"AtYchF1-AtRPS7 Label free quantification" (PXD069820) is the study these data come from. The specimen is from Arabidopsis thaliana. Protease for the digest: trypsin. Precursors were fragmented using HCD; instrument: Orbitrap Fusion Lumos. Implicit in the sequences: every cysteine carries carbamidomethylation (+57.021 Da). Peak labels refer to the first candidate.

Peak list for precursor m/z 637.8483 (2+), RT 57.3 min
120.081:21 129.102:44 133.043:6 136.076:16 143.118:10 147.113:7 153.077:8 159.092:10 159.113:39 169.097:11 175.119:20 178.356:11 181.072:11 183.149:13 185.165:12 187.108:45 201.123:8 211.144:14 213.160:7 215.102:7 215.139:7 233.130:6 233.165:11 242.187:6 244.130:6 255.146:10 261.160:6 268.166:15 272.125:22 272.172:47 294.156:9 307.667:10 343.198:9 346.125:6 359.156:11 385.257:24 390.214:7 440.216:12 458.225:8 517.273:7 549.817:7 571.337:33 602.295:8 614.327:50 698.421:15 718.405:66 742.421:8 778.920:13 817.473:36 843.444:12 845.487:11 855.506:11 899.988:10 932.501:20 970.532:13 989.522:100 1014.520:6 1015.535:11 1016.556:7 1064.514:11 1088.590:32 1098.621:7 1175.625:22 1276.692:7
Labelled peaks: y1 175.119, y2 272.172, y3 385.257, y4 571.337, y5 718.405, y6 817.473, y7 932.501, y8 989.522, y9 1088.590, y10 1175.625, b2 187.108, b4 343.198, b5 458.225, y2-NH3 255.146, b2-H2O 169.097, b3-H2O 268.166, b5-H2O 440.216, a2 159.113, internal-IP-CO 183.149, internal-IP 211.144, internal-DV 215.102, internal-SVG 244.130, internal-VGD 272.125, internal-SVGD 359.156, imm F 120.081, imm W 159.092
Leading candidate: VSVGDVFWIPR
Confidence: 0.99
Modifications: none
Chemical formula: C61H91N15O15
Theoretical neutral mass: 1273.6819 Da
Precursor mass error: +0.1 ppm
Bonds covered: 10 of 10
Precursor neutral mass: 1273.682 Da
Residues the ladder does not order: none